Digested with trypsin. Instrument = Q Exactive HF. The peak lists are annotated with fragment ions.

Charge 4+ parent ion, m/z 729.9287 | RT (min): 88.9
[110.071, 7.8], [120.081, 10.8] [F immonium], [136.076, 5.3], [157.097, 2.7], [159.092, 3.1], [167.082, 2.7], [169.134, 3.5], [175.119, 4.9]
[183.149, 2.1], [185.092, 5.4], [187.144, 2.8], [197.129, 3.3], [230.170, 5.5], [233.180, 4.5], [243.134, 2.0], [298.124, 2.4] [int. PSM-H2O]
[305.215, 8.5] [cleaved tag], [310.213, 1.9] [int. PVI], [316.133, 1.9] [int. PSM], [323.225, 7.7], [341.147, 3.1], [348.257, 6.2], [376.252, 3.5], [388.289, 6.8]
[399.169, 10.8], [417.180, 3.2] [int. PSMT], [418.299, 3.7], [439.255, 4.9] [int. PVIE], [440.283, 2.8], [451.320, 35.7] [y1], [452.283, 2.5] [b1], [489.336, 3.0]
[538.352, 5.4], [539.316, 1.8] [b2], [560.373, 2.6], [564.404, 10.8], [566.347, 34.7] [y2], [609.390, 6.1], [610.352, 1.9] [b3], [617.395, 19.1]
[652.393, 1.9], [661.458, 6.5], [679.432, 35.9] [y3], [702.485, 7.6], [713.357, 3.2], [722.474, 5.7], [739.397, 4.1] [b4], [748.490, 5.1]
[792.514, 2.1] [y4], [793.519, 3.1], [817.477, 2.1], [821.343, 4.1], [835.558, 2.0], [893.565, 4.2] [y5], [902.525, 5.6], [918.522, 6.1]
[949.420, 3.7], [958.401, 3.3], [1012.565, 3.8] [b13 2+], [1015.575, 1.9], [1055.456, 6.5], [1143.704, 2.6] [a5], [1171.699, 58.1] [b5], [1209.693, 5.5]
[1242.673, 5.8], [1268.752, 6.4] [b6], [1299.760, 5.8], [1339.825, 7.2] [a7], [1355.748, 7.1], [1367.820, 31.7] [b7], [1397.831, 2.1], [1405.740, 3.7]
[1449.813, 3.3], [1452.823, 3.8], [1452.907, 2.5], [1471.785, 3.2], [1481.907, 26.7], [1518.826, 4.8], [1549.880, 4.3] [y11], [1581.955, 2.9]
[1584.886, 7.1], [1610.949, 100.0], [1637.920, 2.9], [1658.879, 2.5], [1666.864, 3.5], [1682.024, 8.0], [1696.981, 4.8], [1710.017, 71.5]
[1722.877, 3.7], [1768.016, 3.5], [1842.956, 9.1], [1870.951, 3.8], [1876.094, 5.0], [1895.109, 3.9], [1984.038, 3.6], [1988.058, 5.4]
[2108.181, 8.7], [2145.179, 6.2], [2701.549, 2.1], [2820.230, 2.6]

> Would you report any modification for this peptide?
Yes, it bears a TMTpro tag on the N-terminus, a TMTpro tag on K5 and a TMTpro tag on K18.

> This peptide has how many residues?
18 amino acid residues.

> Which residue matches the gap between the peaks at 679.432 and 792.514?
The spacing of 113.082 matches leucine or isoleucine (L/I), whose residue mass is 113.084.

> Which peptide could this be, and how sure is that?
[TMTpro]-FSAEK[TMTpro]PVIEVPSMTILDK[TMTpro]
Assignment confidence: secure, 99%

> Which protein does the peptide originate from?
Volume-regulated anion channel subunit LRRC8D (Lrrc8d, Q5U308), residues 261 to 278.

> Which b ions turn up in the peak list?
b1, b2, b3, b4, b5, b6, b7 and b13.

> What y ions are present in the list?
y1, y2, y3, y4, y5 and y11.

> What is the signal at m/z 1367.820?
The annotation at m/z 1367.820 is b7, which stands for the first 7 residues (FSAEKPV), charge 1+.